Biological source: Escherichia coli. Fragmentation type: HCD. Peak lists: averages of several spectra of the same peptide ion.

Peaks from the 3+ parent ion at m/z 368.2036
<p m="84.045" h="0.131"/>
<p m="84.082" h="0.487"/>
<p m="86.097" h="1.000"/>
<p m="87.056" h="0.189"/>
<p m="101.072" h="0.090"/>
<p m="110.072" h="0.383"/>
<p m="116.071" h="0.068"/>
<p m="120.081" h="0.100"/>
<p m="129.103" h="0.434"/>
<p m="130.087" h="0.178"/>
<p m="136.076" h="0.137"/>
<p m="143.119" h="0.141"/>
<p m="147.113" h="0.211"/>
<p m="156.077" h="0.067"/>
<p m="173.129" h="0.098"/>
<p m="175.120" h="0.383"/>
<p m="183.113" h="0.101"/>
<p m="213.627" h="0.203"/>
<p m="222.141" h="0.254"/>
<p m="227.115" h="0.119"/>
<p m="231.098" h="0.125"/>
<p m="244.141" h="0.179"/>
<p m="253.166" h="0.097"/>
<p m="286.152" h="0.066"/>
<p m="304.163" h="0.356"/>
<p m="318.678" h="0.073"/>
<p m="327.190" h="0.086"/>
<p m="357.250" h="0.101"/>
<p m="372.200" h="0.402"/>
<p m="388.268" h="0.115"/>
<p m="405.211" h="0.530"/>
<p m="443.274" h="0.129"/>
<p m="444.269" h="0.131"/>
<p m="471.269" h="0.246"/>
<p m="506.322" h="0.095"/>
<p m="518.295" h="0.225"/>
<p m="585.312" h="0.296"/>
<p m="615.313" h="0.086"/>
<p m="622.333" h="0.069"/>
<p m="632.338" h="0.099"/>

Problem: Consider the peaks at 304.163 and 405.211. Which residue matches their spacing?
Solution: Spacing 101.048 -> threonine (T), residue mass 101.048.

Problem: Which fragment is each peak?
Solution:
84.045 → immonium E-18
86.097 → immonium L/I
87.056 → immonium N
101.072 → immonium Q
175.120 → y1
227.115 → b2-17
231.098 → int TE
244.141 → b2
286.152 → y2-18
304.163 → y2
372.200 → b3
405.211 → y3
443.274 → a4
471.269 → b4
518.295 → y4
585.312 → b5
615.313 → y5-17
632.338 → y5

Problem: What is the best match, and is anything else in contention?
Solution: SRQVNLTER
ID confidence: 0.99

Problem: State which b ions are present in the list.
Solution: b2, b3, b4 and b5.

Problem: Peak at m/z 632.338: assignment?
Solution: Ion y5 is the peak at m/z 632.338: the last 5 residues (NLTER), charge 1+.